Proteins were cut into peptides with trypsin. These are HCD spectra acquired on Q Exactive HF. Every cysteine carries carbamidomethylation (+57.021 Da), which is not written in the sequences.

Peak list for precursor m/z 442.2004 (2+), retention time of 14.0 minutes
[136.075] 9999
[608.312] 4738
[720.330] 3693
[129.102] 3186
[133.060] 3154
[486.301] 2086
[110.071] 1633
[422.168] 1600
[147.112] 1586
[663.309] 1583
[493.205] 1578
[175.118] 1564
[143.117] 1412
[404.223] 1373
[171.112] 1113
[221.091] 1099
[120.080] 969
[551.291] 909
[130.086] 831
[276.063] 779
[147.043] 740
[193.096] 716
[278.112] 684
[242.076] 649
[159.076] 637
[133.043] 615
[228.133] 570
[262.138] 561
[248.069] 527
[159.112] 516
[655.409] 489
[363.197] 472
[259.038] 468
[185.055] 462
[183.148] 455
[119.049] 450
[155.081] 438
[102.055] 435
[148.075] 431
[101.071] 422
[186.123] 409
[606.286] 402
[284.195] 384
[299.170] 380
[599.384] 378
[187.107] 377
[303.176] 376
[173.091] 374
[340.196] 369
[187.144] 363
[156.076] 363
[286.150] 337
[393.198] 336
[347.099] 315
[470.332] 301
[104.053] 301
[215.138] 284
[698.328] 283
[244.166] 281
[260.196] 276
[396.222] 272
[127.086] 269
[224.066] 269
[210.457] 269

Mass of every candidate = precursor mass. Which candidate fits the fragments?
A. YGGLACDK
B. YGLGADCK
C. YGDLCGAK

Candidate A, YGGLACDK. How many b and y ions does each candidate match? 9 for A, 6 for B and 4 for C.

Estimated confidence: 99%
Assignments: 136.075: imm Y | 720.330: y7+ | 129.102: y1-H2O+ | 422.168: y3+ | 147.112: y1+ | 663.309: y6+ | 493.205: y4+ | 221.091: b2+ | 130.086: y1-NH3+ | 193.096: a2+ | 278.112: b3+ | 133.043: imm C(cam) | 228.133: int(GGL) | 262.138: y2+ | 606.286: y5+ | 299.170: int(GGLA) | 347.099: int(ACD)